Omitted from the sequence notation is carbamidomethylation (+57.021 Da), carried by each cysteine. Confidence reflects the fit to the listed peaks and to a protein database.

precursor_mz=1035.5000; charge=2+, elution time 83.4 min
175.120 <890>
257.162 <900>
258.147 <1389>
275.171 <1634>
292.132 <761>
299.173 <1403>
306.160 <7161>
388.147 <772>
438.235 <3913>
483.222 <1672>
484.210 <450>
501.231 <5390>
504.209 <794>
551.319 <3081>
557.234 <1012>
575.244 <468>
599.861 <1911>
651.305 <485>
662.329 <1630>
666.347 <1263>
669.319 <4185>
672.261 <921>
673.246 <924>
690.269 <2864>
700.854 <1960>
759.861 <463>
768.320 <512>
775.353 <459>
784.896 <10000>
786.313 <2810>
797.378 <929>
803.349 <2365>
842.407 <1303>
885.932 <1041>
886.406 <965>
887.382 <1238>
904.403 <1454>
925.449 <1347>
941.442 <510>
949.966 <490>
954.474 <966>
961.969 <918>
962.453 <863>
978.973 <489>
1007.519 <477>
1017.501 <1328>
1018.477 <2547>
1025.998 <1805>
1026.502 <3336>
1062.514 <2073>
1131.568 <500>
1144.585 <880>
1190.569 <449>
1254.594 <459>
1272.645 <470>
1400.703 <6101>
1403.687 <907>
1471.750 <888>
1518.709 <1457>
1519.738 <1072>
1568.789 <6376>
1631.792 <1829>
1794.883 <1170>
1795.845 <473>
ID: LGQSDPAPLQHQMDIYQK picked at isotope +1
Est. probability: 0.90
Mods: none
Theoretical neutral mass: 2068.0048 Da
Matched intensity: 67%
Source protein: Transketolase (TKT, P29401)
Observed mass: 2068.985 Da (M+1 peak)
Residues the ladder does not order: L1-G2, P8-L9
Annotation: 257.162 y2-H2O | 258.147 y2-NH3 | 275.171 y2 | 292.132 int. YQ | 299.173 b3 | 388.147 int. GQSD | 438.235 y3 | 483.222 b5-H2O | 484.210 b5-NH3 | 501.231 b5 | 551.319 y4 | 651.305 b7-H2O | 666.347 y5 | 669.319 b7 | 700.854 y11++ | 759.861 b14++ | 784.896 y13++ | 797.378 y6 | 842.407 y14++ | 885.932 y15++ | 925.449 y7 | 941.442 y16-NH3++ | 949.966 y16++ | 961.969 b17++ | 1007.519 b10 | 1025.998 prec-H2O++ | 1026.502 prec-NH3++ | 1062.514 y8 | 1144.585 b11 | 1190.569 y9 | 1272.645 b12 | 1400.703 y11 | 1403.687 b13 | 1471.750 y12 | 1518.709 b14 | 1568.789 y13 | 1631.792 b15 | 1794.883 b16

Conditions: The origin of the sample is Homo sapiens. Recorded for this sample: material: glioblastoma cell line cells. Fragmentation mode: HCD.